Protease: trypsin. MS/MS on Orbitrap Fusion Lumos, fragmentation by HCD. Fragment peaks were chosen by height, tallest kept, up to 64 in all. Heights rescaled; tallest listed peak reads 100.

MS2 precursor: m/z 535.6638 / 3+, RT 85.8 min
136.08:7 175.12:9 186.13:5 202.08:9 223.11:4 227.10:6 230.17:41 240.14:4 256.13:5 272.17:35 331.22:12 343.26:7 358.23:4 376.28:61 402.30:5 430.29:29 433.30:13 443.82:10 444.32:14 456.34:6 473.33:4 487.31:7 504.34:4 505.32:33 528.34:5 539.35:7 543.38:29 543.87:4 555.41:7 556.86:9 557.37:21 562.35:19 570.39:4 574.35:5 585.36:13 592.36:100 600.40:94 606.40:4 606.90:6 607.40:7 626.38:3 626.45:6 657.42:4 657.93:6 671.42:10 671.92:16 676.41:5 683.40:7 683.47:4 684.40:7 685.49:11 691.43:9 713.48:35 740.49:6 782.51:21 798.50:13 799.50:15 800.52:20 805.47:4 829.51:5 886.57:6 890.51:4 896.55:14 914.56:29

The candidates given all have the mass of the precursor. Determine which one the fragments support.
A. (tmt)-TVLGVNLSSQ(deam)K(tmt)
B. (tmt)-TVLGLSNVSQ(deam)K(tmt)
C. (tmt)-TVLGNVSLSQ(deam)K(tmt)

B fits best.

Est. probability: 0.98
Ion assignments: 202.08 = int. SN; 230.17 = tag ion; 331.22 = b1; 376.28 = y1; 402.30 = a2; 430.29 = b2; 487.31 = y2-H2O; 505.32 = y2; 543.38 = b3; 574.35 = y3-H2O; 592.36 = y3; 600.40 = b4; 685.49 = a5; 691.43 = y4; 713.48 = b5; 782.51 = b6-H2O; 800.52 = b6; 805.47 = y5; 886.57 = a7; 896.55 = b7-H2O; 914.56 = b7